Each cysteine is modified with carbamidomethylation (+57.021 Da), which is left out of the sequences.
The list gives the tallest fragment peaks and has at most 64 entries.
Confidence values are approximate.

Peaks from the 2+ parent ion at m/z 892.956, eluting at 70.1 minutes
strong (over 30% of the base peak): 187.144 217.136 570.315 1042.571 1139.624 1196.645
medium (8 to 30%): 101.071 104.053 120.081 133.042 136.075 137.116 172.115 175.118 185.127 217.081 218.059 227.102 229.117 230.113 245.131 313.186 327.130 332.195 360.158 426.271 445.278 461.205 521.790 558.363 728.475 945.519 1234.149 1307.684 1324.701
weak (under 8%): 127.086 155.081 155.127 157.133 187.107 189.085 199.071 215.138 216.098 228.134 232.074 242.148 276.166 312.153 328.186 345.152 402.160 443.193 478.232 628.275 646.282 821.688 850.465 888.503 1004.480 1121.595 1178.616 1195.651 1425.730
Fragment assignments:
m/z 185.127: y1 +R(+10.01)
m/z 332.195: y2 +F
m/z 445.278: y3 +L
m/z 558.363: y4 +L
m/z 888.503: y7 +CGL
m/z 945.519: y8 +G
m/z 1042.571: y9 +P
m/z 521.790: y9^2+
m/z 1139.624: y10 +P
m/z 570.315: y10^2+
m/z 1196.645: y11 +G
m/z 1324.701: y12 +Q
m/z 245.131: b2 +ML
m/z 360.158: b3 +D
m/z 461.205: b4 +T
m/z 646.282: b6 +QG
m/z 1307.684: y12-NH3
m/z 443.193: b4-H2O
m/z 628.275: b6-H2O
m/z 217.136: a2
m/z 127.086: int(GP-CO)
m/z 155.081: int(GP)
m/z 189.085: int(DT-CO)
m/z 199.071: int(DT-H2O)
m/z 217.081: int(DT)
m/z 218.059: int(GC)
m/z 229.117: int(LD)
m/z 230.113: int(TQ)
m/z 402.160: int(DTQG)
m/z 101.071: Q immonium
m/z 104.053: M immonium
m/z 120.081: F immonium
m/z 133.042: C(cam) immonium
Assignment: MLDTQGPPGCGLLLFR(+10.01)
Certainty: very strong
PTMs: a heavy SILAC label on R16; Chemical formula: C72[13C]6H127N17[15N]4O22S2; Monoisotopic mass: 1783.8989 Da; Cleavages seen: 12 of 15; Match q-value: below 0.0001; Protein match: TATA box-binding protein-associated factor RNA polymerase I subunit C (TAF1C, Q15572); Taxon: Homo sapiens; Measured neutral mass: 1783.897 Da; Residues whose order the peaks leave open: M1-L2, C10-L12

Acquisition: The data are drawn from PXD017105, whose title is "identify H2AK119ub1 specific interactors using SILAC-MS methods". The sample was sourced from Homo sapiens. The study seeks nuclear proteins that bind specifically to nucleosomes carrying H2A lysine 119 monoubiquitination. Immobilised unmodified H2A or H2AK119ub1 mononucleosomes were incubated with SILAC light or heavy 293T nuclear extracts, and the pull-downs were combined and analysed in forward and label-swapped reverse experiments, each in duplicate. Conditions of this sample: strain: HEK293T; material: nuclear extract pull-down; extract: mononucleosome pull-down, in-gel digest; bait: H2AK119ub1 mononucleosome and unmodified H2A mononucleosome mixed. Proteolysis: trypsin. The mass spectrometer used was Q Exactive, with HCD as the fragmentation method.